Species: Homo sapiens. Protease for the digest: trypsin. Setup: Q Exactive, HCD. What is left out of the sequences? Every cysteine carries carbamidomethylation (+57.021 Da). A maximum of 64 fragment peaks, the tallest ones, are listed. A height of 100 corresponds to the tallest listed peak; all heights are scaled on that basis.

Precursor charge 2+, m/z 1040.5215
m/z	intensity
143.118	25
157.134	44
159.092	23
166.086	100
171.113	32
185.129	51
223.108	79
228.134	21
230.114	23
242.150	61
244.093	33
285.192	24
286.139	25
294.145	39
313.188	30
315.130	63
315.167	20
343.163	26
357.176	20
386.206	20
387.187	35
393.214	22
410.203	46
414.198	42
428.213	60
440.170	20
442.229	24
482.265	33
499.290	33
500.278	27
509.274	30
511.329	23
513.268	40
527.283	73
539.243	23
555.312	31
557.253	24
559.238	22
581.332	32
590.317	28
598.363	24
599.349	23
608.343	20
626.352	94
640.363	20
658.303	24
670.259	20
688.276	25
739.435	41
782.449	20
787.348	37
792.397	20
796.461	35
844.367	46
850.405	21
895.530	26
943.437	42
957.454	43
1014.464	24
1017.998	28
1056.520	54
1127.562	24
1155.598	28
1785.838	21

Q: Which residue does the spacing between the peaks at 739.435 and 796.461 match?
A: It works out to 57.026, which fits glycine (G) (residue mass 57.021).

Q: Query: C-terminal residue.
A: G, glycine.

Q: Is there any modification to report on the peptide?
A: No, none to report.

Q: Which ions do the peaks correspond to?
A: y2 = 223.108; b2 = 185.129; b3 = 242.150; b4 = 313.188; b5 = 428.213; b6 = 527.283; b7 = 626.352; b8 = 739.435; b9 = 796.461; b10 = 895.530; b5-18 = 410.203; b6-18 = 509.274; b7-18 = 608.343; a2 = 157.134; a4 = 285.192; a6 = 499.290; int(VAG) = 228.134; int(GAD) = 244.093; int(ADV) = 286.139; int(AGAD) = 315.130; int(GADV) = 343.163; int(GEVA) = 357.176; int(TGEV) = 387.187

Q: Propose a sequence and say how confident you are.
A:
* LAGADVVLGVEMTSTGEVAGFG (0.98)